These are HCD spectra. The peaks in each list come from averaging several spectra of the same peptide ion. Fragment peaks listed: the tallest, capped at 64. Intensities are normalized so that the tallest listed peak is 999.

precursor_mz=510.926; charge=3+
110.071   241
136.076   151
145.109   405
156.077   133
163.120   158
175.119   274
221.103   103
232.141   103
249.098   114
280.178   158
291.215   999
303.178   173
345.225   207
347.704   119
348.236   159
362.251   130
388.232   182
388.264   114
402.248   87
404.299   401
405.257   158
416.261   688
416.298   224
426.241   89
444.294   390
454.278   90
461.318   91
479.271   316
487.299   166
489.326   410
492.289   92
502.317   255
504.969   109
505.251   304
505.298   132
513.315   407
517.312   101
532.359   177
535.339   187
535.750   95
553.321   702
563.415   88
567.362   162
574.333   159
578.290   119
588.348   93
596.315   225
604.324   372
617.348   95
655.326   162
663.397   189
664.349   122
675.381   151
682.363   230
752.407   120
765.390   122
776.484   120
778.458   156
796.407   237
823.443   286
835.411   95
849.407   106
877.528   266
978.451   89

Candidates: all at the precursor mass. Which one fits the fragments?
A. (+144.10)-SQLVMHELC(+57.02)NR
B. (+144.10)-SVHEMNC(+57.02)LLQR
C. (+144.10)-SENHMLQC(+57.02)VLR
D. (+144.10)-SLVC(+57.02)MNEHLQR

(+144.10)-SLVC(+57.02)MNEHLQR, option D.

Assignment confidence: very high
Fragment annotation: y1 at 175.119, y2 at 303.178, y3 at 416.261, y4 at 553.321, y5 at 682.363, y6 at 796.407, b1 at 232.141, b2 at 345.225, b3 at 444.294, b4 at 604.324, b6 at 849.407, b7 at 978.451, y5-18 at 664.349, a3 at 416.298, prec-17^3 at 505.251, imm H at 110.071, intact tag at 145.109